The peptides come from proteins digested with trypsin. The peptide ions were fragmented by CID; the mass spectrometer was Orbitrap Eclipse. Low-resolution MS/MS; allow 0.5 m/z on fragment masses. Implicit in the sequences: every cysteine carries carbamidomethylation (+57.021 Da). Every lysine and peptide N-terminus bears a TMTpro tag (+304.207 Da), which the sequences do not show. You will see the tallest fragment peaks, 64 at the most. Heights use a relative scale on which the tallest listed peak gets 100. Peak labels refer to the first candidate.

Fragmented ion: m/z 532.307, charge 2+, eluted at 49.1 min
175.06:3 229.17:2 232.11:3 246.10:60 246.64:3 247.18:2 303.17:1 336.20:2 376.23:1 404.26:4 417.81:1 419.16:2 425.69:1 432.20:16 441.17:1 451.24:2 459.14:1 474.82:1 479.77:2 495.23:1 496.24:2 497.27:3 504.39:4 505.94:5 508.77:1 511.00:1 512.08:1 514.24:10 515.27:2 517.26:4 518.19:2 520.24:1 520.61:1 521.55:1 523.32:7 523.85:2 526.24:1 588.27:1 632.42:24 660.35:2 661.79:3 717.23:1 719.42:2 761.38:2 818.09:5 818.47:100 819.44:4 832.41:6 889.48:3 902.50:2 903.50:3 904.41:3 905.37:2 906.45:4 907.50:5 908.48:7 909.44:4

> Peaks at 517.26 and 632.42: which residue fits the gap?
A difference of 115.16 is observed; it matches aspartate (D), residue mass 115.03.

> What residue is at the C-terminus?
The residue is arginine (R).

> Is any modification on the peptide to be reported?
No modification to report.

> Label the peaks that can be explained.
175.06	y1
229.17	y2-NH3
246.10	y2
404.26	b1
432.20	y4
517.26	b2
518.19	b2 isotope
523.32	precursor-H2O^2
632.42	b3
660.35	y6
818.47	b5
819.44	b5 isotope
889.48	b6

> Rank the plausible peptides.
VLDADAR, probability 95%

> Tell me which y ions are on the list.
y1, y2, y4 and y6.

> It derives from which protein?
Carrier domain-containing protein (KY5_2298c, A0A291Q723), residues 1738 to 1744; the same sequence is also encoded elsewhere (other genes: 3).

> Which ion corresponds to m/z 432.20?
Peak m/z 432.20 -> y4: the last 4 residues (ADAR), charge 1+.

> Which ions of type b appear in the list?
b1, b2, b3, b5 and b6.